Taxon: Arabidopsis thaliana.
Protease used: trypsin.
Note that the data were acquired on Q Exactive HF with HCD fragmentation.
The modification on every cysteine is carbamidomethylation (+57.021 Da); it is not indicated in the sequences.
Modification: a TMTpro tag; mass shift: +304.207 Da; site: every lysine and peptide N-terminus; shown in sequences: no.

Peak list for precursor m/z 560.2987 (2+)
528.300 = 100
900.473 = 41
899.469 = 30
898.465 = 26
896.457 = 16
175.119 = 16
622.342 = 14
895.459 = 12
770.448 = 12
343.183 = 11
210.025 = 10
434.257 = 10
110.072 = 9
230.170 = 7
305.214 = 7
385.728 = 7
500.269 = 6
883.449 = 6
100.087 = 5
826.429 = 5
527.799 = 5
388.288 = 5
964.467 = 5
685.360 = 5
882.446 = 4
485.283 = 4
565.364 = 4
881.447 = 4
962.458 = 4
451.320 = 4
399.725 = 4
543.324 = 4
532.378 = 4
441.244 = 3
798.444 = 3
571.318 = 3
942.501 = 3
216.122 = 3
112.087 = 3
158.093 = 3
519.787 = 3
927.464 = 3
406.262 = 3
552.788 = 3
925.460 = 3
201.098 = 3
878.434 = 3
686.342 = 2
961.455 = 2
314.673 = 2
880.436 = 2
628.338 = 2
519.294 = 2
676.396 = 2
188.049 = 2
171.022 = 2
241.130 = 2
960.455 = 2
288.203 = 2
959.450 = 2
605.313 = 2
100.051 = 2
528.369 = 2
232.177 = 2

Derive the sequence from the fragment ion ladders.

The uncharged mass of the precursor at m/z 560.2987 (2+) is 1118.583 Da.

b ladder from the N-terminus, baseline proton = 1.007:
b1 434.257: +433.250 = E with the terminal +304.21
b2 571.318: +137.061 = H
b3 628.338: +57.020 = G
b4 685.360: +57.022 = G
b5 798.444: +113.084 = L/I
Last b ion to whole peptide (MH+, less water): 303.14 = a gap (could be M(+15.99) + R, in either order)

So far the sequence reads EHGGL[303.14], with masses in place of the unread parts. Mass does not tell L from I, so L stands for either.

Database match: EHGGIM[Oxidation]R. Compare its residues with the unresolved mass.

M[Oxidation]R weighs 303.137, for the gap of 303.14.
The peptide's calculated mass is 1118.583 Da.

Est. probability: 98%
Fragment annotation:
528.300  precursor-CH4SO^2
175.119  y1
622.342  y6-CH4SO
770.448  a5
343.183  b4^2
434.257  b1
110.072  immonium H
305.214  whole tag
685.360  b4
485.283  y5-CH4SO
399.725  b5^2
543.324  a2
798.444  b5
571.318  b2
112.087  immonium R-NH3
158.093  y1-NH3
927.464  b6-H2O
406.262  a1
686.342  y6
628.338  b3